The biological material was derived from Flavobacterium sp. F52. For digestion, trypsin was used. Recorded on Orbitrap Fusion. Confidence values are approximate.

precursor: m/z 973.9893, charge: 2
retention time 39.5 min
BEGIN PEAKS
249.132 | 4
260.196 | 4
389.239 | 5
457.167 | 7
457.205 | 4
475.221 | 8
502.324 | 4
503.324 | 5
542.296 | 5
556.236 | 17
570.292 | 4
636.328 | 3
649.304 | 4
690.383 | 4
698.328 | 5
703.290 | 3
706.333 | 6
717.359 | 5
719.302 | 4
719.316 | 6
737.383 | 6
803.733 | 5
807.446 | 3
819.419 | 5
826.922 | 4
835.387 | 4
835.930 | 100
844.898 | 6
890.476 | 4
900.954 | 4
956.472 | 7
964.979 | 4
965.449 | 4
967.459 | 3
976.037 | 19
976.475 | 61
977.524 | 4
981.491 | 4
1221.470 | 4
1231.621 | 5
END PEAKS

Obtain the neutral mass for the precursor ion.
1945.964 Da, the result of (m/z minus 1.00728) times 2.

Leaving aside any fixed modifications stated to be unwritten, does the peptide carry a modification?
Modifications to report: none.

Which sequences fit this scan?
FEPTIQGHFAEGMLELK (prob. 0.99)

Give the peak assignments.
260.196 → y2+
389.239 → y3+
457.205 → b4-H2O+
475.221 → b4+
502.324 → y4+
570.292 → b5-H2O+
649.304 → b12-NH3++
690.383 → y6+
819.419 → y7+
826.922 → y15-H2O++
835.387 → b15-H2O++
835.930 → y15++
890.476 → y8+
964.979 → parent-H2O++
1231.621 → y11+

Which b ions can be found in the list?
b4.

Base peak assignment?
The peak at m/z 835.930 belongs to y15++, i.e. the last 15 residues (PTIQGHFAEGMLELK), charge 2+.

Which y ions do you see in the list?
y2, y3, y4, y6, y7, y8, y11 and y15.

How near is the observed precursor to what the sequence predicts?
The theoretical value, m/z 973.9877, yields a relative error of +1.7 ppm.